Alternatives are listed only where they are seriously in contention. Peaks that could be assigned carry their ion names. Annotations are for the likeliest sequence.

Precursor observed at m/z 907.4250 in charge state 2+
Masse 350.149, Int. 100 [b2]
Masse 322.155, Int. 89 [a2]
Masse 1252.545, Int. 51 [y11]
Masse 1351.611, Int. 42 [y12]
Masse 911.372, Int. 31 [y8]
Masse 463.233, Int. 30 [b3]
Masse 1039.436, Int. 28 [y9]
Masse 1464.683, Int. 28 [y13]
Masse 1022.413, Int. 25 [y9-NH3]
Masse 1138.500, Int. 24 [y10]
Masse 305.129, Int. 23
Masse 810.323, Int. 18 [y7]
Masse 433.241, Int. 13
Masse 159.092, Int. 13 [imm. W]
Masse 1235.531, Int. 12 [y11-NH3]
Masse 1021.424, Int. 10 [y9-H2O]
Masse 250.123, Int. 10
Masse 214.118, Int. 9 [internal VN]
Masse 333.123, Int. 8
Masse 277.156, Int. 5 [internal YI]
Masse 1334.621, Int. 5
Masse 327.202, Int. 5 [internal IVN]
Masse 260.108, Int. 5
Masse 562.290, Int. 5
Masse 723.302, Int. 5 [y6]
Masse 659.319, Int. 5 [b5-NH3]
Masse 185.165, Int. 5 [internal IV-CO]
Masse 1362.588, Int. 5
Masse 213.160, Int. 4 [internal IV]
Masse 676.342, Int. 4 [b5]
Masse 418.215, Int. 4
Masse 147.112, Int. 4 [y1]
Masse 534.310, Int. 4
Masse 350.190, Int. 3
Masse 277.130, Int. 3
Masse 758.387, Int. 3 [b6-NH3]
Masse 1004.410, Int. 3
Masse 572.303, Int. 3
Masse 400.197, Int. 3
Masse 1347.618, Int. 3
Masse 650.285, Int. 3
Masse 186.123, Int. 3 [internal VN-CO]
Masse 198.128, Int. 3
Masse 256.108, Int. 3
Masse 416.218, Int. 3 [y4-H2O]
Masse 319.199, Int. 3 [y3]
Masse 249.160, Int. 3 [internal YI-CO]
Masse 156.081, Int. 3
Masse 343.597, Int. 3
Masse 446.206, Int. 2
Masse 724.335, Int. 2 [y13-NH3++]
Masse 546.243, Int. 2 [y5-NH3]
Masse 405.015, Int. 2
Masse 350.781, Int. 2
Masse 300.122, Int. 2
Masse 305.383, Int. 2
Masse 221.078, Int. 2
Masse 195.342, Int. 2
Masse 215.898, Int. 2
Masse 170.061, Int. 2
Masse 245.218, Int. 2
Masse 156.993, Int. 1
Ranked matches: {"WYIVNVQTSC[+57.0215]EN[+0.9840]TAK": 0.55}
Neutral mass: 1812.835 Da

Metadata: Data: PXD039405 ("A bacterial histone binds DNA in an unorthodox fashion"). Enzymatic digestion was performed using trypsin. How were the ions fragmented? By HCD.